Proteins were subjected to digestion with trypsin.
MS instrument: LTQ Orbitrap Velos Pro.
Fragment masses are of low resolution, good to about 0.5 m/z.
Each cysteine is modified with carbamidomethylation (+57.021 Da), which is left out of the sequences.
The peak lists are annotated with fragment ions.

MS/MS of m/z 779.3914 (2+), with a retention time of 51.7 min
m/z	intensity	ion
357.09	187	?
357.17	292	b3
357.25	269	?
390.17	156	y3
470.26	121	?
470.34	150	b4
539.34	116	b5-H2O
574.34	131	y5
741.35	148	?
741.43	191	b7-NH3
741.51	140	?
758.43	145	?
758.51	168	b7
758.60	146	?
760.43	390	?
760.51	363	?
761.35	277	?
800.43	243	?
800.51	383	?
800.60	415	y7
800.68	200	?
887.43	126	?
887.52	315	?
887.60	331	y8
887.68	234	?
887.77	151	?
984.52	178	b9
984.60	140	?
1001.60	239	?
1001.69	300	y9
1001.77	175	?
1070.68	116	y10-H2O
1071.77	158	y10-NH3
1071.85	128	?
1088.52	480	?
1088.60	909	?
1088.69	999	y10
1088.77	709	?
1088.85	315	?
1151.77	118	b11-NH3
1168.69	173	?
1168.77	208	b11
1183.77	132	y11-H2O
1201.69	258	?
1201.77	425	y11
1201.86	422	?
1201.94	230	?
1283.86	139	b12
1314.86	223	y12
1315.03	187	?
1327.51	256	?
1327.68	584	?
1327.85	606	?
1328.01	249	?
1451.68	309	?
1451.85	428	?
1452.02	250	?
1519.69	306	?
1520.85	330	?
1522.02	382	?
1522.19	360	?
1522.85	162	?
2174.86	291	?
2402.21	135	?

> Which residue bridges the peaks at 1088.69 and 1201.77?
Measured gap 113.08 versus residue mass 113.08: a match to leucine or isoleucine (L/I).

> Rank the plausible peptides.
DQIISNSPELADQK - 99%

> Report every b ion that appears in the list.
b3, b4, b7, b9, b11 and b12.

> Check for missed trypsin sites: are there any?
There are none.

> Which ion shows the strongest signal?
The peak at m/z 1088.69 belongs to y10, i.e. the last 10 residues (SNSPELADQK), charge 1+.

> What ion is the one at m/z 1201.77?
At m/z 1201.77: y11, corresponding to the last 11 residues (ISNSPELADQK), charge 1+.